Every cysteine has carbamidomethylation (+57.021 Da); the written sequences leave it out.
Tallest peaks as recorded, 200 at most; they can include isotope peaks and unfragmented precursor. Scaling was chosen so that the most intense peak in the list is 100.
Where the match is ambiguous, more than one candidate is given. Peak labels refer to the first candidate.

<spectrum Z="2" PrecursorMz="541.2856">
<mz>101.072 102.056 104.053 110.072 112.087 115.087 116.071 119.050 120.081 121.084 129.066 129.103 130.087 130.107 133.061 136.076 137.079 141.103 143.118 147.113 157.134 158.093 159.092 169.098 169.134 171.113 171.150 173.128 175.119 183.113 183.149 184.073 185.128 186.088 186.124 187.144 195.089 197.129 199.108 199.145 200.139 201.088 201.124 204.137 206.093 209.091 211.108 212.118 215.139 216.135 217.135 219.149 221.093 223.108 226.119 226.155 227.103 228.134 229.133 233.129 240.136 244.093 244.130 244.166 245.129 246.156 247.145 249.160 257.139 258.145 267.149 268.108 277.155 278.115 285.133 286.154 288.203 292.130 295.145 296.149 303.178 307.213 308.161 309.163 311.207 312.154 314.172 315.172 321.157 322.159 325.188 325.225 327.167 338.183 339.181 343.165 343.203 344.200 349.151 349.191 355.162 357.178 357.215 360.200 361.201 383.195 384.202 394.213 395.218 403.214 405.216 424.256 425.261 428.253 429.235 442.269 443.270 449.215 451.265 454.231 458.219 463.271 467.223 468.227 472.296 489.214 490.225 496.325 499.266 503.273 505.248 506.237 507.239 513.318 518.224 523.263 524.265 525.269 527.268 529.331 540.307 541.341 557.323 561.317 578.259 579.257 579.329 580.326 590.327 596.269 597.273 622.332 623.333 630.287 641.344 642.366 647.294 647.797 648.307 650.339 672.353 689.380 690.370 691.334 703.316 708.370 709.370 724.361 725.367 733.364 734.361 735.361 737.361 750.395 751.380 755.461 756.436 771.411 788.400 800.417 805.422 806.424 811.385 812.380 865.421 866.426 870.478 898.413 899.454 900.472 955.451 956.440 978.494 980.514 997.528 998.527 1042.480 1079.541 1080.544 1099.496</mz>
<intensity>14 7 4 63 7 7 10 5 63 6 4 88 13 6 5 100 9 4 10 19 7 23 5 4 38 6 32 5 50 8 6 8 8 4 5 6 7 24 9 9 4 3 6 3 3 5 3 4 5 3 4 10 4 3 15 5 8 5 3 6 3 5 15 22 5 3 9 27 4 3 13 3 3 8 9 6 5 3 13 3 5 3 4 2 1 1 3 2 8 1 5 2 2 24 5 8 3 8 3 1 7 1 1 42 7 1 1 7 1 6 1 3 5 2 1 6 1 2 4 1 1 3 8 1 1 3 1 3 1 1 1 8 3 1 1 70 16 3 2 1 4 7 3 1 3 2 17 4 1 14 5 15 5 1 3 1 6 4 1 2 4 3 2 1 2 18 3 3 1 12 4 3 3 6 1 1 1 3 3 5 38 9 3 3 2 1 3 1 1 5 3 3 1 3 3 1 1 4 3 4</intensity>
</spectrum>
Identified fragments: y1 175.119, y2 288.203, y3 451.265, y4 579.329, y5 708.370, y6 805.422, y6^2 403.214, b2 277.155, y1-17 158.093, y4-18 561.317, y6-17 788.400, y6-18^2 394.213, a2 249.160, int. PEQ 355.162, int. QYL 405.216, int. PEQY 518.224, immonium Q 101.072, immonium E 102.056, immonium R-17 112.087, immonium Y 136.076, immonium Y 13C 137.079, y5 13C 709.370, y6 13C 806.424
Assignment: YIPEQYLR
ID confidence: firm, 99%
Formula: C51H76N12O14
Share of listed intensity explained: 23%
Cleavages seen: 6 of 7
Organism: Neurospora crassa
Neutral mass: 1080.557 Da
Residues whose order the peaks leave open: Y1-I2

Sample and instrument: The analysed material came from Neurospora crassa. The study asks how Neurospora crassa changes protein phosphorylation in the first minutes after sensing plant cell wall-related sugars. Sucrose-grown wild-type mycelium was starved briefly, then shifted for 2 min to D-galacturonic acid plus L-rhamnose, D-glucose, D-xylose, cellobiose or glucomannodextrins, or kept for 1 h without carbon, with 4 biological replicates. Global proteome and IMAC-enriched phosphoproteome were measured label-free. Experimental condition: strain: FGSC 2489; genotype: wild type; medium: Vogel's salts, pre-grown on 2% sucrose; treatment: D-galacturonic acid + L-rhamnose; dose: 1 mM each; time: 2 minute. The peptides come from proteins digested with trypsin. Source instrument: Q Exactive.